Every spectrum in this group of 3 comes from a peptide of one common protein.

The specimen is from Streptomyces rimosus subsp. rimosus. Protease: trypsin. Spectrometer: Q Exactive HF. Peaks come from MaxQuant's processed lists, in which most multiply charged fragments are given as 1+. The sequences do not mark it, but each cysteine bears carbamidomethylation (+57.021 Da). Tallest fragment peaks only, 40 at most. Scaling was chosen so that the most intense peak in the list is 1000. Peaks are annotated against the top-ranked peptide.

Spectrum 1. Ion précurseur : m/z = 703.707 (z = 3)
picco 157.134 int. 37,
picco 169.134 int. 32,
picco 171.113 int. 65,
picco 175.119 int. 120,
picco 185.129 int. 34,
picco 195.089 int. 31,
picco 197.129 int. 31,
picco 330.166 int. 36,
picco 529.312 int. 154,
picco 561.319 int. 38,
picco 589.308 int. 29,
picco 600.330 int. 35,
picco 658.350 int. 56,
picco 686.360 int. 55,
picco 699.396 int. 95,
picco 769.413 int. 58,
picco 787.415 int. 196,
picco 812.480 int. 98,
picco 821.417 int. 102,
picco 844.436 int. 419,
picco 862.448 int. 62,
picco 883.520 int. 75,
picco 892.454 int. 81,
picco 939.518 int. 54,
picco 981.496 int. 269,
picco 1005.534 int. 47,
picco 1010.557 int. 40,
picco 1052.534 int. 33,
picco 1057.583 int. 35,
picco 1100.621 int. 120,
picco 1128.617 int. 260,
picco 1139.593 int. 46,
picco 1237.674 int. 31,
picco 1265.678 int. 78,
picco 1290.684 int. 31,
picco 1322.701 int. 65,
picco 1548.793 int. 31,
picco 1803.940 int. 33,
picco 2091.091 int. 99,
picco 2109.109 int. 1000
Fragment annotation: 175.119 y1, 561.319 y5, 787.415 y7, 844.436 y8, 981.496 y9, 1052.534 y10, 600.330 b5, 699.396 b6, 812.480 b7, 883.520 b8, 1057.583 b10, 1128.617 b11, 1265.678 b12, 1322.701 b13, 1548.793 b15, 1803.940 b18, 1100.621 a11, 2109.109 parent, 157.134 int. LA-CO, 185.129 int. LA, 195.089 int. HG
Call: RGWTVVLASSAHGPELAAMR - 0.99

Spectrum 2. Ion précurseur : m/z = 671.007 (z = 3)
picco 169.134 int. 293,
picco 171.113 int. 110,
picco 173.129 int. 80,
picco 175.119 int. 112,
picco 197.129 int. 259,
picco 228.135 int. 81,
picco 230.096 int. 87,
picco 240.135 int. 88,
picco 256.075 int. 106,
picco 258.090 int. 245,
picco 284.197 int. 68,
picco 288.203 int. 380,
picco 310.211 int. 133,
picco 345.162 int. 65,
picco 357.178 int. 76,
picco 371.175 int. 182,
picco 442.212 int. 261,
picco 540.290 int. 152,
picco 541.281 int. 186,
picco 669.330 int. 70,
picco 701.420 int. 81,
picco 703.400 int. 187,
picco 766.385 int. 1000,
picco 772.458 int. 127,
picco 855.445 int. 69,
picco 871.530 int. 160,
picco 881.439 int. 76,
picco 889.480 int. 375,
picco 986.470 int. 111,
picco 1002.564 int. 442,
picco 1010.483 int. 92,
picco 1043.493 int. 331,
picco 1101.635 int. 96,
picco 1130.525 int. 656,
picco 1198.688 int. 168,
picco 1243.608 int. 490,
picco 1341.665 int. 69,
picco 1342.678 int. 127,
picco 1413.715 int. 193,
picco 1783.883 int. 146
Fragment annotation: 175.119 y1, 288.203 y2, 540.290 y4, 766.385 y6, 986.470 y8, 1043.493 y9, 1130.525 y10, 1243.608 y11, 1413.715 y13, 1783.883 y16, 228.135 b3, 1342.678 b14, 169.134 int. VP-CO, 171.113 int. AV, 197.129 int. VP, 230.096 int. PC-CO, 258.090 int. PC, 284.197 int. LAV, 345.162 int. CLA, 371.175 int. PCL, 442.212 int. PCLA, 541.281 int. PCLAV
Call: AGVPCLAVLSGGYPEHDLR - 0.99

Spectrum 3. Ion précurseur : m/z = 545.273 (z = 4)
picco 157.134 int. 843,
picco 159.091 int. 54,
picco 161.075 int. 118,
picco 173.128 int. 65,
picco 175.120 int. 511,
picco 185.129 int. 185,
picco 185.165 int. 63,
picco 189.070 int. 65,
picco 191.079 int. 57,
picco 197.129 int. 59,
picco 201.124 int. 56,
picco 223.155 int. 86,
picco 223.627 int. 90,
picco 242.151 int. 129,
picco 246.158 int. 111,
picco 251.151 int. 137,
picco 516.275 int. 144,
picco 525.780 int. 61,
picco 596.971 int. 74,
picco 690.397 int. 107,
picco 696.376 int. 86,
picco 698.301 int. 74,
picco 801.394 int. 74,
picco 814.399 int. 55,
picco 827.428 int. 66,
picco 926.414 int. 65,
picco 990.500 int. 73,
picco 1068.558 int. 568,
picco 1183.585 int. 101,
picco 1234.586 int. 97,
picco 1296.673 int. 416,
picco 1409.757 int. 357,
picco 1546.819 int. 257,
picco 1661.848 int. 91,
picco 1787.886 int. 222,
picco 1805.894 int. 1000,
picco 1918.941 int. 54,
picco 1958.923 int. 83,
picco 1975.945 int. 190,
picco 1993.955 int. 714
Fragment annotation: 175.120 y1, 223.627 y3²⁺, 1068.558 y9, 1183.585 y10, 1296.673 y11, 1409.757 y12, 1546.819 y13, 516.275 y13³⁺, 1661.848 y14, 1805.894 y16, 1993.955 y18, 185.129 b2, 242.151 b3, 801.394 y7-NH3, 525.780 y9-H2O²⁺, 696.376 y12-H2O²⁺, 1787.886 y16-H2O, 1918.941 y17-H2O, 1975.945 y18-H2O, 157.134 a2, 161.075 int. GM-CO, 173.128 int. LS-CO, 189.070 int. GM, 201.124 int. LS, 223.155 int. HL-CO, 251.151 int. HL
Call: AIGMGSDHLLDHLLSGDRDR - 0.99

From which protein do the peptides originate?
Phosphoglycolate phosphatase (gph1, A0ABY3YVZ8).

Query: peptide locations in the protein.
AIGMGSDHLLDHLLSGDRDR (45-64), RGWTVVLASSAHGPELAAMR (101-120), AGVPCLAVLSGGYPEHDLR (178-196).

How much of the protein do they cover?
Sequence coverage: 59/225 residues, 26%.